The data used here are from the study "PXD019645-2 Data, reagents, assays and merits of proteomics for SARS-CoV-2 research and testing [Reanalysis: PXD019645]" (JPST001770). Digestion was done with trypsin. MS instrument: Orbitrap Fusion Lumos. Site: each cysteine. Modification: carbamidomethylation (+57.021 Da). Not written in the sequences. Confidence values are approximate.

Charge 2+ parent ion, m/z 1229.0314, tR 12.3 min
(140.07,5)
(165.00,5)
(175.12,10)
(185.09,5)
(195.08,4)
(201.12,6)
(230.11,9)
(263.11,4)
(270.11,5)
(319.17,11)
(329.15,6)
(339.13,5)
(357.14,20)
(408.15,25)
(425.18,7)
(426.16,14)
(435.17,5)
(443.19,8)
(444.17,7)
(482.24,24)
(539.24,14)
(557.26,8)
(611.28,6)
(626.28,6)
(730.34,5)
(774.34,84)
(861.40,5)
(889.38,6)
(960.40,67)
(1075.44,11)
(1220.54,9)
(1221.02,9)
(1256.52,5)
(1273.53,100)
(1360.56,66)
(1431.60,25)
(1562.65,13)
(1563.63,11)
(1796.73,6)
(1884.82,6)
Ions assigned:
175.12	y1 +R
319.17	y3 +GS
482.24	y4 +Y
611.28	y5 +E
774.34	y6 +Y
889.38	y7 +D
960.40	y8 +A
1075.44	y9 +D
1273.53	y11 +PT
1360.56	y12 +S
1431.60	y13 +A
1562.65	y14 +M
1796.73	y16 +SF
230.11	b2 +QT
1256.52	y11-NH3
270.11	b3-NH3
357.14	b4-NH3
443.19	b5-H2O
444.17	b5-NH3
557.26	b6-NH3
730.34	b8-H2O
185.09	int(SP)
201.12	int(SL)
Best match: QTGSSLSSFMASPTDADYEYGSR
Assignment confidence: confident, 99%
Modifications: none | Molecular formula: C103H153N27O41S | Calculated monoisotopic mass: 2456.0438 Da | Explained intensity: 78% | Cleavages seen: 14 of 22 | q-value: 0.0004